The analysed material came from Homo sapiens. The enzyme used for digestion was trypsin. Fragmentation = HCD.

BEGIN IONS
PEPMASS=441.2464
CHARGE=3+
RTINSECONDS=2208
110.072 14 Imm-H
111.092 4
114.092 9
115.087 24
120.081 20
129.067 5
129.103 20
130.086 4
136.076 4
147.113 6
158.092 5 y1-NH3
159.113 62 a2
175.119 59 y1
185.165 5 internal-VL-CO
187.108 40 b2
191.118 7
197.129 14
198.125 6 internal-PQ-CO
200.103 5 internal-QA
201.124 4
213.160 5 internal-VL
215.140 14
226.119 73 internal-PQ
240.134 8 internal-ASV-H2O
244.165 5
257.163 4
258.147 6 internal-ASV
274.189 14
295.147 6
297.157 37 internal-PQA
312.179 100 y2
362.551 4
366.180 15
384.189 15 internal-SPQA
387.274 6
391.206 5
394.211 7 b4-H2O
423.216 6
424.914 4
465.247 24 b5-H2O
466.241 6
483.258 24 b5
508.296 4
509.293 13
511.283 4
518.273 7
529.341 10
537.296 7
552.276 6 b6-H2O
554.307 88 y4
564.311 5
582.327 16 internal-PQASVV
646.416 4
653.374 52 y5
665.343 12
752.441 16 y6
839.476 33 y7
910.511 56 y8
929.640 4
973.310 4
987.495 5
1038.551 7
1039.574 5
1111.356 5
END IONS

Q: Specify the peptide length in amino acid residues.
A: 12 residues.

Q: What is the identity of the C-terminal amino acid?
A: R, arginine.

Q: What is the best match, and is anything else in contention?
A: VSPQASVVLEHR
How sure: firm, 99%

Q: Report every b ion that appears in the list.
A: b2 and b5.

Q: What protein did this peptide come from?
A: Break repair meiotic recombinase recruitment factor 1 (BRME1, Q0VDD7), residues 475 to 486.

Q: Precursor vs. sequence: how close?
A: That is an error of +1.8 ppm, since the calculated m/z is 441.2456.